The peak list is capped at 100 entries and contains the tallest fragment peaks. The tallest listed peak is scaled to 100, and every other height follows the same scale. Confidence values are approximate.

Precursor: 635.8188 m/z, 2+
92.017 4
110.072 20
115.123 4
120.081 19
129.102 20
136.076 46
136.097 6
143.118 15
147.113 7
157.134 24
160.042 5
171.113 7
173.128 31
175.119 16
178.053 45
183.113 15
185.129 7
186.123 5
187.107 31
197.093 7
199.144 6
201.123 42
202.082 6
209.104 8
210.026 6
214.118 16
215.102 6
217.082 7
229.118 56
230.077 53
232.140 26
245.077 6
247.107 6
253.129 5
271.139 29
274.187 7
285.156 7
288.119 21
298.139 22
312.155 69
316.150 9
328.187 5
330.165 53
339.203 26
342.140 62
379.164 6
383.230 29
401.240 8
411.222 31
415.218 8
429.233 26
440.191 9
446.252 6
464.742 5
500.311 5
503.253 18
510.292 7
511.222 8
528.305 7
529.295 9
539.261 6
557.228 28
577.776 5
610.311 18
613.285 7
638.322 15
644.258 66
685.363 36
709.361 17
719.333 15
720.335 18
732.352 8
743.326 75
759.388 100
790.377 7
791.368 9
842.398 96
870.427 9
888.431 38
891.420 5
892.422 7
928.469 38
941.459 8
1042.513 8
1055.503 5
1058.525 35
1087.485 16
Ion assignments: {"110.072": "imm(H)", "201.123": "a_2", "229.118": "b_2", "298.139": "int. DTV-H2O", "312.155": "b_3-H2O", "316.150": "int. DTV", "330.165": "b_3", "342.140": "y_3", "401.240": "a_4", "411.222": "b_4-H2O", "415.218": "int. DTVV", "429.233": "b_4", "440.191": "int. SSQH", "510.292": "b_5-H2O", "528.305": "b_5", "557.228": "y_5", "644.258": "y_6", "743.326": "y_7", "842.398": "y_8", "941.459": "y_9", "1042.513": "y_10"}
Plausible peptides:
1. LDTVVVSSQHAD [confident]
Modifications: none; Formula: C53H87N15O21; Monoisotopic mass: 1269.6201 Da; Error: +2.3 ppm; Protein's organism: Amycolatopsis mediterranei; Termini: one end was not made by the enzyme; Order taken from the database: L1-D2, S8-Q9, H10-D12

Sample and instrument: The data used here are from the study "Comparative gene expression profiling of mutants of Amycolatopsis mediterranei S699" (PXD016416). The sample was prepared from Amycolatopsis mediterranei S699. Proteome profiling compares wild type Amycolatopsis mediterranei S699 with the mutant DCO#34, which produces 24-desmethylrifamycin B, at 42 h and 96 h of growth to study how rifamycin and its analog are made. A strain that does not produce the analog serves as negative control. Experimental condition: material: cells. Proteins were cut into peptides with trypsin. Instrument used: Q Exactive.